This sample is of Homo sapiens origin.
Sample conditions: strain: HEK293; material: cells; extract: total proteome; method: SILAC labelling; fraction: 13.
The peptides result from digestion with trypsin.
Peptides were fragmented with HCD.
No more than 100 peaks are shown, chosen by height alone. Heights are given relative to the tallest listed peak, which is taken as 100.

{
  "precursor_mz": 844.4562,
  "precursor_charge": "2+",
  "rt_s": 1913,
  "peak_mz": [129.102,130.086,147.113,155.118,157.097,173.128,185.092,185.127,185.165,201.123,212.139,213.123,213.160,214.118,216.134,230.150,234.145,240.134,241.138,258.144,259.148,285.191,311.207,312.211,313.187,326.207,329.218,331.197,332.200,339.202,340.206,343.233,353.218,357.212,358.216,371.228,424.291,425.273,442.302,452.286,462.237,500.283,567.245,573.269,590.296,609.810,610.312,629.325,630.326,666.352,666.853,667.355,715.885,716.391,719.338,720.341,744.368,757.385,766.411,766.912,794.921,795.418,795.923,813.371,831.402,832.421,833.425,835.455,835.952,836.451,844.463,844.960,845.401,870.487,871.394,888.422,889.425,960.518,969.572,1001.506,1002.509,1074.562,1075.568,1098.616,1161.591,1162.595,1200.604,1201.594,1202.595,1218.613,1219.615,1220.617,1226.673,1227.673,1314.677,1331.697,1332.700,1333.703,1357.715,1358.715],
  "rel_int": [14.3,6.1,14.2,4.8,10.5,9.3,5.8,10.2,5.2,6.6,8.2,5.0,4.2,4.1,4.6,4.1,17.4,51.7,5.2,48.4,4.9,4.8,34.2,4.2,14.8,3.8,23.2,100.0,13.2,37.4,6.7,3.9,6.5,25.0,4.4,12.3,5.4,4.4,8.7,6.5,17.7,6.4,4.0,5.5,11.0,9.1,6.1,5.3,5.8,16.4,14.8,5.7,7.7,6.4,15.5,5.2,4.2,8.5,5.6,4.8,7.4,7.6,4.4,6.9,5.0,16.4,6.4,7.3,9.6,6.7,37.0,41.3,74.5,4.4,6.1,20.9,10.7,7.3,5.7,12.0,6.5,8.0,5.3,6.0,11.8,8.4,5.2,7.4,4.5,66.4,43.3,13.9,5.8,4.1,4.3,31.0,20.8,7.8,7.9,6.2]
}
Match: VGTVIGSNKLEQMPSK
Confidence: secure, 99%
Alternatives: none
Mods: none | Chemical formula: C72H126N20O24S | Mass error: +0.2 ppm | Explained intensity: 72% | Precursor neutral mass: 1686.898 Da
Annotated peaks:
- a2, 129.102
- y1-NH3, 130.086
- y1, 147.113
- b2, 157.097
- int. TV-CO, 173.128
- int. PS, 185.092
- int. VI-CO, 185.165
- int. TV, 201.123
- int. VI, 213.160
- y2-H2O, 216.134
- a3, 230.150
- y2, 234.145
- b3-H2O, 240.134
- b3-H2O isotope, 241.138
- b3, 258.144
- b3 isotope, 259.148
- y3-H2O, 313.187
- a4, 329.218
- y3, 331.197
- y3 isotope, 332.200
- b4-H2O, 339.202
- b4-H2O isotope, 340.206
- int. KLE-H2O, 353.218
- b4, 357.212
- b4 isotope, 358.216
- int. KLE, 371.228
- b5-H2O, 452.286
- y4, 462.237
- y5-NH3, 573.269
- y5, 590.296
- y11++, 609.810
- y11++ isotope, 610.312
- y12++, 666.352
- y12++ isotope, 666.853
- y12++ 2nd isotope, 667.355
- y13++, 715.885
- y13++ isotope, 716.391
- y6, 719.338
- y6 isotope, 720.341
- y14++, 766.411
- y14++ isotope, 766.912
- y15++, 794.921
- y15++ isotope, 795.418
- y15++ 2nd isotope, 795.923
- y7, 832.421
- y7 isotope, 833.425
- prec-H2O++, 835.455
- prec-H2O++ isotope, 835.952
- prec-H2O++ 2nd isotope, 836.451
- y8, 960.518
- b10, 969.572
- y9, 1074.562
- y9 isotope, 1075.568
- b11, 1098.616
- y10, 1161.591
- y10 isotope, 1162.595
- y11-H2O, 1200.604
- y11-NH3, 1201.594
- y11-NH3 isotope, 1202.595
- y11, 1218.613
- y11 isotope, 1219.615
- y11 2nd isotope, 1220.617
- b12, 1226.673
- b12 isotope, 1227.673
- y12-NH3, 1314.677
- y12, 1331.697
- y12 isotope, 1332.700
- y12 2nd isotope, 1333.703
- b13, 1357.715
- b13 isotope, 1358.715